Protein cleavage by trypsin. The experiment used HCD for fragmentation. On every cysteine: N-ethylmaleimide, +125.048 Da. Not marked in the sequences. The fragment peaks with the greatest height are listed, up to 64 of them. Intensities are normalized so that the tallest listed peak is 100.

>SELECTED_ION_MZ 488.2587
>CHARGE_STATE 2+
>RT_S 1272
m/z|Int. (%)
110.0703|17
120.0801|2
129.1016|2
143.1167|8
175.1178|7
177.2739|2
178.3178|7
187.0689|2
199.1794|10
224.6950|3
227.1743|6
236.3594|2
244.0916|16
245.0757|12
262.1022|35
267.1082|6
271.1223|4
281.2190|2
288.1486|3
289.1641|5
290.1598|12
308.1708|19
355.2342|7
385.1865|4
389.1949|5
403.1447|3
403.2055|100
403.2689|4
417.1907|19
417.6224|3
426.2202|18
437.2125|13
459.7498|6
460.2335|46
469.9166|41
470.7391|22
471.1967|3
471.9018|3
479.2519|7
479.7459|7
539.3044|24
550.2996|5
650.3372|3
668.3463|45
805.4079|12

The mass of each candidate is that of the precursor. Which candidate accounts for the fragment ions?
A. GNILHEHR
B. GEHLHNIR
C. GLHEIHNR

The answer is C. Matched b and y ions per candidate: 2 for A, 5 for B and 11 for C.

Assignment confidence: almost certain
Labelled peaks: 110.0703: immonium H, 143.1167: a2+, 175.1178: y1+, 267.1082: internal HE, 289.1641: y2+, 290.1598: b3-H2O+, 308.1708: b3+, 403.2055: y6++, 426.2202: y3+, 437.2125: b4+, 459.7498: y7++, 479.2519: prec-H2O++, 479.7459: prec-NH3++, 539.3044: y4+, 550.2996: b5+, 650.3372: y5-H2O+, 668.3463: y5+, 805.4079: y6+